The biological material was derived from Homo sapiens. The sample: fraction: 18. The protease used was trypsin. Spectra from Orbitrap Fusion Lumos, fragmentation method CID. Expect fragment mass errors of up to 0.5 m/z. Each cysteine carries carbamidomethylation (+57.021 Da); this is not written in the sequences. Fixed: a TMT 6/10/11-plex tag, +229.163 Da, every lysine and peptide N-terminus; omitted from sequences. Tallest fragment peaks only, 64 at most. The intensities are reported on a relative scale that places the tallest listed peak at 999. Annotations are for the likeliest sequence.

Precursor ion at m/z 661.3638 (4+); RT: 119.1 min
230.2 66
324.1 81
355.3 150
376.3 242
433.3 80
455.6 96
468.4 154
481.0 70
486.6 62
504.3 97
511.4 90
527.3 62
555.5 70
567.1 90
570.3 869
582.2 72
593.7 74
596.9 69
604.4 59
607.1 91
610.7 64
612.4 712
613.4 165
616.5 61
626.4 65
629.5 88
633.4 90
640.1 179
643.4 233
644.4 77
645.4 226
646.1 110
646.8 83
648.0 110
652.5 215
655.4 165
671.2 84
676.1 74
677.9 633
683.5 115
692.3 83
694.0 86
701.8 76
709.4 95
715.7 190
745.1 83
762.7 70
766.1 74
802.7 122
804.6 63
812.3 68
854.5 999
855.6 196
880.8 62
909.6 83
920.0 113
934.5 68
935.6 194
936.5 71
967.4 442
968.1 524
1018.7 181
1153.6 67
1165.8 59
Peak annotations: 854.5 [y15++], 570.3 [y15+++], 967.4 [y17++], 645.4 [y17+++], 677.9 [y18+++], 555.5 [b3], 612.4 [b4], 709.4 [b5], 935.6 [b7], 880.8 [b14++], 527.3 [a3], 613.4 [b4 iso1], 936.5 [b7 iso1]
Putative peptide: LVLGPPEPPFSHVCQVGDPVLR
Conf.: high, 90%
Could also be: n/a
PTMs: only the fixed ones | Formula: C118[13C]4H193N30[15N]O32S | Precursor error: +0.3 ppm | Matched intensity: 45% | Protein: Peptide deformylase, mitochondrial (PDF, Q9HBH1) | Location: 55-76